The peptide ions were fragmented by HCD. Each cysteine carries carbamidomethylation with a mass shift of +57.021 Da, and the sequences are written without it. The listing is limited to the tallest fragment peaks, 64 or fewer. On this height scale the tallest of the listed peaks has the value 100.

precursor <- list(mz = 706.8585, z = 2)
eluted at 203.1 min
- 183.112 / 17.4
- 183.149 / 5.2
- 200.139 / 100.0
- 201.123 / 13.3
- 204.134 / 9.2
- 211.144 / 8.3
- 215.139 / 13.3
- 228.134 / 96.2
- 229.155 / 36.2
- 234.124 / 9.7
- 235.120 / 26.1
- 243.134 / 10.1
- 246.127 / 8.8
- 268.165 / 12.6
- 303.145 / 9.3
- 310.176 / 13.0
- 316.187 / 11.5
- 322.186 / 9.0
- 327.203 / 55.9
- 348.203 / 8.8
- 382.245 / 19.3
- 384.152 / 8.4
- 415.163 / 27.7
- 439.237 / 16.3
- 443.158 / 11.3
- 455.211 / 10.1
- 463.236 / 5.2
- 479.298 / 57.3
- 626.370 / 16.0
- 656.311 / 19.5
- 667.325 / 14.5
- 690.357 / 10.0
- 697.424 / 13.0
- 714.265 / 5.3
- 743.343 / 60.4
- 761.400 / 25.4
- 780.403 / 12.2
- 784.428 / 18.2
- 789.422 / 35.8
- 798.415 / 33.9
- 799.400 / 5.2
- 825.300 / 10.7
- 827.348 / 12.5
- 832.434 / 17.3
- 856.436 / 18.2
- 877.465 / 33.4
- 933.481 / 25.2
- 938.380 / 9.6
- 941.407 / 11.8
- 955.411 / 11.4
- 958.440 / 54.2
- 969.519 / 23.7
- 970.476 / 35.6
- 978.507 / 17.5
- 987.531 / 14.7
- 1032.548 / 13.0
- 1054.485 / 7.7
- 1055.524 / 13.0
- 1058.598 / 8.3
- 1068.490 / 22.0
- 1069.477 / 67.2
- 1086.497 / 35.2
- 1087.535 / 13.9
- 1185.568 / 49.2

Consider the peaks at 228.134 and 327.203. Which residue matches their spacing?
Subtraction gives 99.069, which matches the residue mass of valine (V) (99.068).

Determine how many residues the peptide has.
Residues: 12.

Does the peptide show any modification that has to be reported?
No reportable modification.

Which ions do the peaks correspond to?
y3 = 382.25 | y4 = 479.30 | y5 = 626.37 | y7 = 798.42 | y8 = 958.44 | y9 = 1086.50 | y10 = 1185.57 | b2 = 228.13 | b3 = 327.20 | y7-H2O = 780.40 | y9-H2O = 1068.49 | y9-NH3 = 1069.48 | b3-NH3 = 310.18 | a2 = 200.14 | PH internal = 235.12 | PHL internal = 348.20

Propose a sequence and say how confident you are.
NLVQCGDFPHLL
Probability correct: 0.99

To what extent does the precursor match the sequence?
By calculation the m/z is 706.8532, which means an error of +7.5 ppm.

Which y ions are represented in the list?
y3, y4, y5, y7, y8, y9 and y10.